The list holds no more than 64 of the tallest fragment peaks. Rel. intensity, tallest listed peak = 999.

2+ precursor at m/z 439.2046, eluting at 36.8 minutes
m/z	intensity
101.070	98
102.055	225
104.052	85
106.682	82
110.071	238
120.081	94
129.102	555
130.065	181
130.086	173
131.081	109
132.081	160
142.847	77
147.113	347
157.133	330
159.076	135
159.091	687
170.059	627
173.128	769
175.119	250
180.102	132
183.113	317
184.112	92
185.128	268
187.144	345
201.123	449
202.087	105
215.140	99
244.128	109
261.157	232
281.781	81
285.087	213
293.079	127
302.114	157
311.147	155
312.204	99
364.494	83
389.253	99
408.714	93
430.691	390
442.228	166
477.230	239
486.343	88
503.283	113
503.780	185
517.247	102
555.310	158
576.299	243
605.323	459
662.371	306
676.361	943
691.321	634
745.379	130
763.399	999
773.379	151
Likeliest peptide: WDVSENK
How sure: 99%
Next best: none in contention
Molecular formula: C38H56N10O14; Theoretical neutral mass: 876.3977 Da; Precursor mass error: -3.5 ppm; Intensity explained: 29%; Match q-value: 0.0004; Observed mass: 876.395 Da; Residues the ladder does not order: S4-E5
Fragment assignments:
159.09  imm(W)
691.32  y6
129.10  y1-H2O
430.69  prec-NH3 2+
147.11  y1
576.30  y5
477.23  y4
261.16  y2
102.06  imm(E)
130.09  y1-NH3
302.11  b2
244.13  y2-NH3

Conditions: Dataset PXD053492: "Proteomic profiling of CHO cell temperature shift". organism=Cricetulus griseus. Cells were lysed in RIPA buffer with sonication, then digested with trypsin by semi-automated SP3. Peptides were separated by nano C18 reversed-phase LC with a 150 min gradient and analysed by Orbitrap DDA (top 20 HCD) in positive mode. Recorded for this sample: strain: CHO-K1 (monoclonal antibody producing); material: cells; medium: SFM-II; treatment: 37 °C (no shift). Peptides were produced with trypsin as the protease. The instrument in this experiment was Orbitrap Eclipse; ions were fragmented by HCD.